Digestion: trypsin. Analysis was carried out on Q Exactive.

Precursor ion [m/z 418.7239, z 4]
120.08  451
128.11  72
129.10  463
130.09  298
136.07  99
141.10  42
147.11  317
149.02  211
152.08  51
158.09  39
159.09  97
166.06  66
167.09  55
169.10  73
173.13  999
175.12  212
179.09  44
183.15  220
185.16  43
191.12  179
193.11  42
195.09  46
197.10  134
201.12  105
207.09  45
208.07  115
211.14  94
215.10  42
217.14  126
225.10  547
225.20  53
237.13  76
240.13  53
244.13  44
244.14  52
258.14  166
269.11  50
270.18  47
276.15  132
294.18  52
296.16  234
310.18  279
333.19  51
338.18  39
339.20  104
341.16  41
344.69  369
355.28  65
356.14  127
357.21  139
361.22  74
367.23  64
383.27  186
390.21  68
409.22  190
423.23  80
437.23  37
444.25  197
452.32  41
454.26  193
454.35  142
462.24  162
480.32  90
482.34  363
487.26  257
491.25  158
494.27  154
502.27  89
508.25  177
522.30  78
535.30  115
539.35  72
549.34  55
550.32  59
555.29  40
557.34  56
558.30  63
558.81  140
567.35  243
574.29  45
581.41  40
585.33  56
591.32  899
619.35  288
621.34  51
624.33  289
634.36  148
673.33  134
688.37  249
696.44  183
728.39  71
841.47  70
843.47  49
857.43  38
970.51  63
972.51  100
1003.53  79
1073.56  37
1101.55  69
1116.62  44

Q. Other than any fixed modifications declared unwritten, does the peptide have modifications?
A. The answer is no.

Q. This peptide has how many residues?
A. Residue count: 14.

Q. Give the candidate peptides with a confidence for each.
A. SLSHMLTVRLEEEK
Assignment confidence: 0.99

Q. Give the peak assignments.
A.
  173.13 a2
  129.10 y1-H2O
  147.11 y1
  130.09 y1-NH3
  624.33 y10 2+
  258.14 y2-H2O
  462.24 y11 3+
  491.25 y12 3+
  558.81 y9 2+
  276.15 y2
  356.14 int SHM
  201.12 b2
  502.27 y8 2+
  423.23 b11 3+
  1003.53 y8
  1116.62 y9
  338.18 int LSH

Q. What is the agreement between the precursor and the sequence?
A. Since the calculated m/z is 418.7238, the error works out to +0.2 ppm.